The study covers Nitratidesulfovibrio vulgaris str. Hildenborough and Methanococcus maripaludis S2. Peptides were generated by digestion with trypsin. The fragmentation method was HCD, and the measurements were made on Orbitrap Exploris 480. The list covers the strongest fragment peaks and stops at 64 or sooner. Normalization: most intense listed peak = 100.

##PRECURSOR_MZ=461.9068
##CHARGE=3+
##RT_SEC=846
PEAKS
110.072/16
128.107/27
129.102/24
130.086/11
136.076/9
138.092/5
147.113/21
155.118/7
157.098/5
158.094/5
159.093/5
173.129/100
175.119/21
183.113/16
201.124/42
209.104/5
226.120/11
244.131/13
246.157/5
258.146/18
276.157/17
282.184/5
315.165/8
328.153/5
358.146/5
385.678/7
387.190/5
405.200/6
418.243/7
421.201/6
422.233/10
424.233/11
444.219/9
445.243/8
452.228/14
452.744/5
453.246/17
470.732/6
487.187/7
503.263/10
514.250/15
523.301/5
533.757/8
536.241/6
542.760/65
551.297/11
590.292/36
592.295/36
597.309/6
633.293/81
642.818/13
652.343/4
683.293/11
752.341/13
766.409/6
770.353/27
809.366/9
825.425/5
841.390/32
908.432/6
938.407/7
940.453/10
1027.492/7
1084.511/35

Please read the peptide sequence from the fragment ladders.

From precursor m/z 461.9068 and charge 3+, the neutral mass comes to 1382.699 Da.

y ions: C-terminus first, starting mass water plus a proton (19.018):
y1 147.113: +128.095 = K
y2 276.157: +129.044 = E
y3 405.200: +129.043 = E
y4 536.241: +131.041 = M
y5 633.293: +97.052 = P
y6 770.353: +137.060 = H
y7 841.390: +71.037 = A
y8 940.453: +99.063 = V
y9 1027.492: +87.039 = S
y10 1084.511: +57.019 = G
The gap from the last y ion to the whole peptide (MH+) is 299.19, which corresponds to residues not identified by this step

Sequence with mass gaps: [299.19]GSVAHPMEEK.

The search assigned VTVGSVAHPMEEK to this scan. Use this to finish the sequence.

299.19 = VTV (calculated 299.185)
The whole peptide comes to 1382.686 Da, against 1382.699 measured.

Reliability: high, 99%
What each peak is: 147.113 -> y1 | 276.157 -> y2 | 405.200 -> y3 | 536.241 -> y4 | 633.293 -> y5 | 770.353 -> y6 | 385.678 -> y6++ | 841.390 -> y7 | 421.201 -> y7++ | 940.453 -> y8 | 470.732 -> y8++ | 1027.492 -> y9 | 514.250 -> y9++ | 1084.511 -> y10 | 542.760 -> y10++ | 592.295 -> y11++ | 642.818 -> y12++ | 201.124 -> b2 | 129.102 -> y1-H2O | 130.086 -> y1-NH3 | 258.146 -> y2-H2O | 387.190 -> y3-H2O | 752.341 -> y6-H2O | 533.757 -> y10-H2O++ | 183.113 -> b2-H2O | 282.184 -> b3-H2O | 173.129 -> a2 | 157.098 -> int(VG) | 209.104 -> int(AH) | 226.120 -> int(VGS-H2O) | 244.131 -> int(VGS) | 315.165 -> int(GSVA) | 358.146 -> int(PME) | 487.187 -> int(PMEE) | 110.072 -> imm(H)